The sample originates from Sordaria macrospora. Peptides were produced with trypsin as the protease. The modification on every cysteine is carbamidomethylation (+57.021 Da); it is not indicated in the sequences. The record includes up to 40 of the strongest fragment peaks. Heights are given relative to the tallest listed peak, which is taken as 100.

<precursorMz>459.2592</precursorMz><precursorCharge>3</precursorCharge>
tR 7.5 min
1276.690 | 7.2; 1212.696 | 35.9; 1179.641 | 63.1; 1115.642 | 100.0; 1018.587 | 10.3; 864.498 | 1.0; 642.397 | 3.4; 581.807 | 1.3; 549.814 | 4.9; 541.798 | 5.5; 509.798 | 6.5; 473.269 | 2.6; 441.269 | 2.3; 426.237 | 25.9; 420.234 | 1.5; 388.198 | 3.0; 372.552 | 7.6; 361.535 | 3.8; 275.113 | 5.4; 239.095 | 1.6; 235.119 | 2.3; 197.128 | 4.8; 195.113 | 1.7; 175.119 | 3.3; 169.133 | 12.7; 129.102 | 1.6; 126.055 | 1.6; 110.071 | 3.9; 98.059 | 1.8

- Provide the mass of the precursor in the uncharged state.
  Subtract 1.00728 from the m/z and multiply the result by 3: 1374.756 Da.

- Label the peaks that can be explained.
  175.119 is y1, 642.397 is y6, 473.269 is y8^2, 541.798 is y9^2, 361.535 is y9^3, 1179.641 is y10, 1276.690 is y11, 426.237 is y11^3, 197.128 is b2, 441.269 is y8-64^2, 1018.587 is y9-64, 509.798 is y9-64^2, 1115.642 is y10-64, 581.807 is y10-17^2, 1212.696 is y11-64, 169.133 is a2, 110.071 is H immonium

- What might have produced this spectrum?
  VPPHM(+15.99)RPVLASR
P(correct): 99%